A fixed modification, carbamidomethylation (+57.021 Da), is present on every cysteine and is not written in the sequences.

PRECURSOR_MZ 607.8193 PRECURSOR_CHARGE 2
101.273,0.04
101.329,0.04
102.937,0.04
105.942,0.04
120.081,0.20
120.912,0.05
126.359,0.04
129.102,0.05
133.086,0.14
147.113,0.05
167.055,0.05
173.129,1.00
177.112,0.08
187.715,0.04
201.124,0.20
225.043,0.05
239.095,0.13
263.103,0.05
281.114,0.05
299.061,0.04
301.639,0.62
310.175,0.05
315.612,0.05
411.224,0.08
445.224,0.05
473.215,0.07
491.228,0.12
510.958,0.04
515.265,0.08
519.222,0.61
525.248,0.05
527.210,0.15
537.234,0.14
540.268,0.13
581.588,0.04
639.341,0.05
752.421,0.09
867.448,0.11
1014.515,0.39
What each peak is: [(120.081, "imm(F)"), (129.102, "y1-H2O"), (147.113, "y1"), (173.129, "a2"), (201.124, "b2"), (263.103, "internal FD"), (310.175, "y2"), (411.224, "y3"), (540.268, "y4"), (639.341, "y5"), (752.421, "y6"), (867.448, "y7"), (1014.515, "y8")]
Peptide candidates:
#1 SIFDLVETYK, 99%
PTMs: none | Intensity explained: 46% | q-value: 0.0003 | Protein's organism: Xenopus laevis | Observed mass: 1213.624 Da

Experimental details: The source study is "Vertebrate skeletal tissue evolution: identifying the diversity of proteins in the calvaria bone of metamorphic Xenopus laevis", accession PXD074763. The origin of the sample is Xenopus laevis. Sample details: material: calvaria bone (frontoparietal); time: stage NF60 (metamorphic tadpole). Proteins were proteolysed with trypsin. Instrument | Q Exactive HF-X. Fragment peaks have been charge-reduced to 1+ wherever their charge could be determined.